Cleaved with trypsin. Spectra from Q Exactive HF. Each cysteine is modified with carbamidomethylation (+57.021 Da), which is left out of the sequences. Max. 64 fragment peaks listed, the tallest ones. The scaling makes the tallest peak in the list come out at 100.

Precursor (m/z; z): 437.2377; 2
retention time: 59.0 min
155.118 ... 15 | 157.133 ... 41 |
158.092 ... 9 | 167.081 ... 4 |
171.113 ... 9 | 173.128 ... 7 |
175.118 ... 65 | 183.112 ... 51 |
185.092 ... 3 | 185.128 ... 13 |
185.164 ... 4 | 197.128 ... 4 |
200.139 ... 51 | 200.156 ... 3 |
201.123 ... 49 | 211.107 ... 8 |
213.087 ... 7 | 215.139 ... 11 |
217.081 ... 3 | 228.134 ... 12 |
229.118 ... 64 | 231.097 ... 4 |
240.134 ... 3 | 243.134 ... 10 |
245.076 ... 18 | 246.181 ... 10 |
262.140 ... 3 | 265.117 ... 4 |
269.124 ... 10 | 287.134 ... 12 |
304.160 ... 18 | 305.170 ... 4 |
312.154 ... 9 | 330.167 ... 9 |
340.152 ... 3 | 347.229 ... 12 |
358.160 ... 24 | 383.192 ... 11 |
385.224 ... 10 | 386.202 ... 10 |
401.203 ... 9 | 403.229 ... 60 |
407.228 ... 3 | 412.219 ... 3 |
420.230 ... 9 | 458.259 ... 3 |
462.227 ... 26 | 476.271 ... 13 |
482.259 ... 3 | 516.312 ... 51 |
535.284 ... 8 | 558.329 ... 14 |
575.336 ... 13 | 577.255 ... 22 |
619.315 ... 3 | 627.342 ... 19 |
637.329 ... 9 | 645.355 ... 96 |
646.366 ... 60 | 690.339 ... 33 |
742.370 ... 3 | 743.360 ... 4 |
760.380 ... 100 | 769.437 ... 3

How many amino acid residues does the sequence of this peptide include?
7 amino acid residues.

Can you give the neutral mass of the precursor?
First m/z − 1.00728, then × 2: 872.461 Da.

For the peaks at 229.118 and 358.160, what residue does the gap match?
The interval measures 129.042 and matches glutamate (E), residue mass 129.043.

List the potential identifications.
#1 IDELVER	firm, 98%

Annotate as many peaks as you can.
y6	760.38
y5	645.36
y1	175.12
b2	229.12
y3	403.23
y4	516.31
a2	201.12
b3	358.16
y5-H2O	627.34
y2	304.16
int DE	245.08
y2-NH3	287.13
int EL-CO	215.14
int EL	243.13
y3-NH3	386.20
a3	330.17
y1-NH3	158.09
b2-H2O	211.11
y6-NH3	743.36
y6-H2O	742.37
b3-H2O	340.15
int DE-CO	217.08

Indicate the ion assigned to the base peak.
What appears at m/z 760.380 is y6, namely the last 6 residues (DELVER), charge 1+.

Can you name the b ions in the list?
b2 and b3.